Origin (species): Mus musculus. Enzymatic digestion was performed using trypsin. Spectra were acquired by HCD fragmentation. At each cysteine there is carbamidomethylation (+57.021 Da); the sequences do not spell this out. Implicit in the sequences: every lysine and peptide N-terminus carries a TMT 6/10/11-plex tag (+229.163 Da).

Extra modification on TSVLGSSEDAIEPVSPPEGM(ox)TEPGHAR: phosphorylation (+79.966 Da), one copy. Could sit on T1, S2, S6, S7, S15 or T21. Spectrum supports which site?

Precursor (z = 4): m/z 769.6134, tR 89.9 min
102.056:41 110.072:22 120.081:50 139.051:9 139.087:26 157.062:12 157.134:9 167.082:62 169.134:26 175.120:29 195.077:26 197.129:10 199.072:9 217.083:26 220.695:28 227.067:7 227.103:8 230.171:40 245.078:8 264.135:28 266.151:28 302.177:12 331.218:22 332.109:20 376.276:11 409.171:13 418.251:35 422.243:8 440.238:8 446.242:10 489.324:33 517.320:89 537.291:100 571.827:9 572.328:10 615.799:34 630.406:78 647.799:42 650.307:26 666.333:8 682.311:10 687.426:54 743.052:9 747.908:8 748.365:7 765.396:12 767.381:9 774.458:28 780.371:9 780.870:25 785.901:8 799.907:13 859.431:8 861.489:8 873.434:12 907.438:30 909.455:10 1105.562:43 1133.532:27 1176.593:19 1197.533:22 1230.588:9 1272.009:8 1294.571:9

The modification lies on S15, hence TSVLGSSEDAIEPVS(ph)PPEGM(ox)TEPGHAR. The evidence from y(12) 2+ at 647.799, y(7) at 767.381 and y(11) at 1197.533 fits S15 and not T21. When tested against b(7) at 861.489, b(9) at 1105.562 and b(10) at 1176.593, the placement at S15 holds and the placement at S7 does not. Placement on S15 fits b(6) at 774.458, b(9) at 1105.562 and b(10) at 1176.593; placement on S6 does not.

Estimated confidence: 0.99
Assignments:
175.120,y(1)
440.238,y(4)
537.291,y(5)
666.333,y(6)
767.381,y(7)
1197.533,y(11)
647.799,y(12) 2+
331.218,b(1)
418.251,b(2)
517.320,b(3)
630.406,b(4)
687.426,b(5)
774.458,b(6)
861.489,b(7)
1105.562,b(9)
1176.593,b(10)
907.438,y(9)-CH4SO
1133.532,y(11)-CH4SO
1230.588,y(12)-CH4SO
615.799,y(12)-CH4SO 2+
682.311,y(13)-H3PO4 2+
780.371,y(15)-H3PO4 2+
489.324,a(3)
169.134,PV-CO internal
197.129,PV internal
199.072,SE-H2O internal
217.083,SE internal
227.067,ED-H2O internal
227.103,EP internal
245.078,ED internal
332.109,SED internal
102.056,immonium E
110.072,immonium H
230.171,whole tag